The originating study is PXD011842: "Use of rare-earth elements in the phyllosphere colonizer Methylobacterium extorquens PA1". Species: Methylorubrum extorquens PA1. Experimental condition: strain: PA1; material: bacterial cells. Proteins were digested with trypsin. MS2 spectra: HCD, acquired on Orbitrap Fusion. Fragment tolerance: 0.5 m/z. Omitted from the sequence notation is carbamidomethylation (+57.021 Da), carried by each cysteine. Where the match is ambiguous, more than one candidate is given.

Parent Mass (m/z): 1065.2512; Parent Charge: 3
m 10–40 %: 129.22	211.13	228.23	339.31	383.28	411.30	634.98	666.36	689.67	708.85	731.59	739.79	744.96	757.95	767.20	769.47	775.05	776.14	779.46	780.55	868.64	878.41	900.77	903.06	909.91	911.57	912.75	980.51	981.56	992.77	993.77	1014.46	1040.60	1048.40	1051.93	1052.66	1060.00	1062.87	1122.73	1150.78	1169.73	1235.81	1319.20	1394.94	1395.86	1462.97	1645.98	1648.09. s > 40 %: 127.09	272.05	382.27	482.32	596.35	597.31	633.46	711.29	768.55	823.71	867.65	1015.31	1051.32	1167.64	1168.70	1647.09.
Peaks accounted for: y2 = 272.05, y4 = 482.32, y5 = 596.35, y6 = 711.29, y7 = 768.55, y9 = 980.51, y10 = 1051.32, y11 = 1122.73, y12 = 1235.81, y14^2 = 731.59, y19^2 = 1014.46, b10 = 911.57, b12 = 1167.64, b14^2 = 689.67, b9-H2O = 780.55, y15^2 or b15^2 = 775.05, y16^2 or b16^2 = 823.71, y16 or b16 = 1645.98, y7+i = 769.47, y9+i = 981.56, b12+i = 1168.70
Rank 1: AASGTKPNALQQPLK(carb)PSPELAAIVGDNPLPR (confidence 90%)
Modified residues: carbamylation on K15
Monoisotopic mass: 3192.7255 Da
Bonds covered: 13 of 30
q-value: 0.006
Source protein: DM2 domain-containing protein (BK022_22630, A0A1S1P1F2)
Taxon: Methylorubrum extorquens
Precursor neutral mass: 3192.732 Da